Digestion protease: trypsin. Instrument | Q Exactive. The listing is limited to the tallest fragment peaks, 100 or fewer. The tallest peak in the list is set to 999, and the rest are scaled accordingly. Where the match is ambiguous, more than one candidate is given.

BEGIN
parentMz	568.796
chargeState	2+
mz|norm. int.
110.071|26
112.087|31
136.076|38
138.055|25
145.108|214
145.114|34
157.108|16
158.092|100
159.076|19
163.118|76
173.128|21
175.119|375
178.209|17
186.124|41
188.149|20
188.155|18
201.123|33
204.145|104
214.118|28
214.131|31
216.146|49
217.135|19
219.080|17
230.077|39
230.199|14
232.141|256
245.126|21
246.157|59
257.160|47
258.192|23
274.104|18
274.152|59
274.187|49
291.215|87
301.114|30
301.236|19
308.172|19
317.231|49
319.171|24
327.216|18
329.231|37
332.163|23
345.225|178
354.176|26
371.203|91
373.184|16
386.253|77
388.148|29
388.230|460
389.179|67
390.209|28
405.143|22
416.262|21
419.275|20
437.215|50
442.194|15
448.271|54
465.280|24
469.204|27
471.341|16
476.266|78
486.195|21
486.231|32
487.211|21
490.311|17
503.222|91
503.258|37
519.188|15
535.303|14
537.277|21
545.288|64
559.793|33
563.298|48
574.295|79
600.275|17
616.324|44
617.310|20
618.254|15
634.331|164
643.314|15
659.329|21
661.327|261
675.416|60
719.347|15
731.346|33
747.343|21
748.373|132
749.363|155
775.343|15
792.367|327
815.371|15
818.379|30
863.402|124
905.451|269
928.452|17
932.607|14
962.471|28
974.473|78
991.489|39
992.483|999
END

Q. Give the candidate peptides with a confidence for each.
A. [+144.1021]-SLMSADNVR
Confidence: 99%

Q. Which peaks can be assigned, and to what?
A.
112.087: imm. R-NH3
145.108: cleaved tag
157.108: y1-H2O
158.092: y1-NH3
159.076: int. SA
175.119: y1
186.124: int. NV-CO
204.145: a1
214.118: int. NV
219.080: int. MS
230.077: int. DN
232.141: b1
257.160: y2-NH3
274.104: int. SAD
274.187: y2
301.114: int. ADN
317.231: a2
327.216: b2-H2O
332.163: int. LMS
345.225: b2
371.203: y3-NH3
388.148: int. SADN
388.230: y3
405.143: int. MSAD
448.271: a3
476.266: b3
486.231: y4-NH3
503.258: y4
535.303: a4
545.288: b4-H2O
559.793: precursor-H2O++
563.298: b4
574.295: y5
616.324: b5-H2O
634.331: b5
643.314: y6-H2O
661.327: y6
731.346: b6-H2O
749.363: b6
775.343: y7-NH3
792.367: y7
863.402: b7
905.451: y8
962.471: b8